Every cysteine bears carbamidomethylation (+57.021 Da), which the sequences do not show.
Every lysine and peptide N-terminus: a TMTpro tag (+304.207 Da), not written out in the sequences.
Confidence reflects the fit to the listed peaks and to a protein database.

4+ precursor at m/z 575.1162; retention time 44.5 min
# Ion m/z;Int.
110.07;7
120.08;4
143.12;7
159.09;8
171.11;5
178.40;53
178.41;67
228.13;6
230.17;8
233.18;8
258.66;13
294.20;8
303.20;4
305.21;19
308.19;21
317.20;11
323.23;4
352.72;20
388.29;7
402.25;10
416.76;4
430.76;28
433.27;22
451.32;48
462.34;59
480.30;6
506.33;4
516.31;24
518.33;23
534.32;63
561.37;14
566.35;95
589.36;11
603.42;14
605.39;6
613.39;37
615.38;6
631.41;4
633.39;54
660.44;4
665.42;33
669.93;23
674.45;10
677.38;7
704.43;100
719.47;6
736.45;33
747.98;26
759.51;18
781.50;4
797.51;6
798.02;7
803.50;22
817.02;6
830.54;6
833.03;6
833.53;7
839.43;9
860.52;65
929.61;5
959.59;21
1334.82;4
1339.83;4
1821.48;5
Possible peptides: {"QTVAVGVIKNVEK": "very high, 98%"}
Theoretical neutral mass: 2296.4300 Da
Mass error: +2.5 ppm
Matched intensity: 49%
Cleavages seen: 9 of 12
Source protein: Elongation factor 1-alpha 2 (EEF1A2, Q05639)
Residues: 431-443
Precursor neutral mass: 2296.436 Da
Order taken from the database: K9-E12
Assigned peaks:
- int VA-CO, 143.12
- int VA, 171.11
- int AVG, 228.13
- tag ion, 305.21
- b1, 433.27
- y1, 451.32
- a2, 506.33
- b2-H2O, 516.31
- b2, 534.32
- a3, 605.39
- y5(2+), 613.39
- b3-H2O, 615.38
- b3, 633.39
- int IKN, 660.44
- y6(2+), 669.93
- b4, 704.43
- y7(2+), 719.47
- y8(2+), 747.98
- int VIKN, 759.51
- y9(2+), 797.51
- y9(2+) iso1, 798.02
- b5, 803.50
- y10(2+), 833.03
- y10(2+) iso1, 833.53
- b6, 860.52
- b7, 959.59

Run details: Sample source (organism): Homo sapiens. Proteolysis: trypsin. Spectra from Orbitrap Fusion Lumos, fragmentation method HCD.